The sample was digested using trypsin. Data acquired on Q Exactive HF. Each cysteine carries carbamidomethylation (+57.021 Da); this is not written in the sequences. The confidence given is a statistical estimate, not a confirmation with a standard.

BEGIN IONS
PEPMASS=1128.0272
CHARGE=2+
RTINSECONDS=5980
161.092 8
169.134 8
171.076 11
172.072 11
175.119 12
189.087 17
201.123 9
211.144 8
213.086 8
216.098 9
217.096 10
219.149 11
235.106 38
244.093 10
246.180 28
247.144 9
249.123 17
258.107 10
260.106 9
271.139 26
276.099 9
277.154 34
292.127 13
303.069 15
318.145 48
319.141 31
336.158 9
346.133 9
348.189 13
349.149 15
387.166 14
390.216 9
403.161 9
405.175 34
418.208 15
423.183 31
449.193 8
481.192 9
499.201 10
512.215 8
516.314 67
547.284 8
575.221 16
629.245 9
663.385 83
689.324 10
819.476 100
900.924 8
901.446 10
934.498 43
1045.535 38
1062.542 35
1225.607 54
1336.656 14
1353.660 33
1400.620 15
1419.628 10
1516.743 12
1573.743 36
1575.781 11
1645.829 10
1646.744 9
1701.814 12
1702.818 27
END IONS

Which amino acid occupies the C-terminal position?
Lysine, written K.

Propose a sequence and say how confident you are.
STFSMGAGYQYQDGVFGNVVK
Conf.: very high, 99%

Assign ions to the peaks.
y8 at 819.476, y6 at 663.385, y5 at 516.314, y11 at 1225.607, b3-H2O at 318.145, y9 at 934.498, FS internal at 235.106, y10-NH3 at 1045.535, y14 at 1573.743, y10 at 1062.542, b4-H2O at 405.175, y12 at 1353.660, b4 at 423.183, FGN internal at 319.141, y2 at 246.180, GNV internal at 271.139, b2 at 189.087, TF internal at 249.123, VFGN internal at 418.208, GYQ internal at 349.149, y12-NH3 at 1336.656, YQ internal at 292.127, y16 at 1701.814, y13 at 1516.743, b2-H2O at 171.076, VF-CO internal at 219.149, GN internal at 172.072, QD internal at 244.093, FS-H2O internal at 217.096, MGA internal at 260.106, VF internal at 247.144, SMG internal at 276.099, b3 at 336.158, QD-CO internal at 216.098, GYQY internal at 512.215, a2 at 161.092

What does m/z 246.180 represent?
Identity of m/z 246.180: y2 - the last 2 residues (VK), charge 1+.

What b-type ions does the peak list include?
b2, b3 and b4.

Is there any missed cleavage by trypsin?
There are none.